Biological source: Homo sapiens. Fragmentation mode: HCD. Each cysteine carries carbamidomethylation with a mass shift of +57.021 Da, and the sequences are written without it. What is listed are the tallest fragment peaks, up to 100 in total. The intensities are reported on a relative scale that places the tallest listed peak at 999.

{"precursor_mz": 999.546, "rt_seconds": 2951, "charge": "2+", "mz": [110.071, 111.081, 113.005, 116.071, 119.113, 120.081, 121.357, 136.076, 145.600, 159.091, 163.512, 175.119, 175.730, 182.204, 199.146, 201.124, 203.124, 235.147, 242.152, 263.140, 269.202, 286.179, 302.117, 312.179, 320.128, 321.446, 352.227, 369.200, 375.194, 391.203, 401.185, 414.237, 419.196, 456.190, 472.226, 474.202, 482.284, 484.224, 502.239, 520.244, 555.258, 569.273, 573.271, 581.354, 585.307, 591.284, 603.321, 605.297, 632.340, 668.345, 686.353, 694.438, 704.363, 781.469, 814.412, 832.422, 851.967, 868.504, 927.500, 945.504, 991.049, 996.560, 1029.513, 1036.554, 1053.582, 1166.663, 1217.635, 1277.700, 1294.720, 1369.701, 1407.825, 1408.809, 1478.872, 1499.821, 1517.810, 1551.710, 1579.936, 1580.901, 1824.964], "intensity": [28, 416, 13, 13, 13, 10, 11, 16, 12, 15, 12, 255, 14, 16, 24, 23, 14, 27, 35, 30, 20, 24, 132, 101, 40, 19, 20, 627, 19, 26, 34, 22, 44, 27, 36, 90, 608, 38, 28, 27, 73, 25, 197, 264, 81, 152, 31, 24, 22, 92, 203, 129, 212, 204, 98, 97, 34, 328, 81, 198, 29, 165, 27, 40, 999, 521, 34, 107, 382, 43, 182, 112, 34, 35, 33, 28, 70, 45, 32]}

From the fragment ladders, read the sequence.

The precursor is at m/z 999.546, its charge is 2+, and its neutral mass is 1997.077 Da.

For the y series, read from the C-terminus and start from water plus a proton (19.018):
y1 175.119: +156.101 = R
y2 312.179: +137.060 = H
y3 369.200: +57.021 = G
y4 482.284: +113.084 = L/I
y5 581.354: +99.070 = V
y6 694.438: +113.084 = L/I
y7 781.469: +87.031 = S
y8 868.504: +87.035 = S
y9 996.560: +128.056 = Q
y10 1053.582: +57.022 = G
y11 1166.663: +113.081 = L/I
y12 1294.720: +128.057 = Q
MH+ minus the last y ion: 703.36 = a gap of unknown composition

b series, read from the N-terminus, beginning at a proton (1.007):
b? 320.128: +319.121 = a gap of unknown composition
b? 419.196: +99.068 = V
b? 520.244: +101.048 = T
b? 591.284: +71.040 = A
b? 704.363: +113.079 = L/I
b? 832.422: +128.059 = Q
b? 945.504: +113.082 = L/I
b? 1217.635: +272.131 = a gap of unknown composition

Reading, N- to C-terminus: <gap 319.121>VTALQLGQSSLVLGHR (unresolved stretches are given as masses). Mass does not tell L from I, so L stands for either.

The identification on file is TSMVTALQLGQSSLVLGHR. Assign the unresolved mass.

319.121 = TSM (calculated 319.120)
The whole peptide comes to 1997.073 Da, against 1997.077 measured.

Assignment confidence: confident, 99%
Fragment matches:
110.071  imm(H)
175.119  y1
201.124  internal VT
242.152  internal LQ
286.179  internal TAL
302.117  b3-H2O
312.179  y2
320.128  b3
369.200  y3
391.203  a4
401.185  b4-H2O
414.237  internal TALQ
419.196  b4
482.284  y4
502.239  b5-H2O
520.244  b5
573.271  b6-H2O
581.354  y5
591.284  b6
686.353  b7-H2O
694.438  y6
704.363  b7
781.469  y7
814.412  b8-H2O
832.422  b8
868.504  y8
927.500  b9-H2O
945.504  b9
996.560  y9
1036.554  y10-NH3
1053.582  y10
1166.663  y11
1217.635  b12
1277.700  y12-NH3
1294.720  y12
1407.825  y13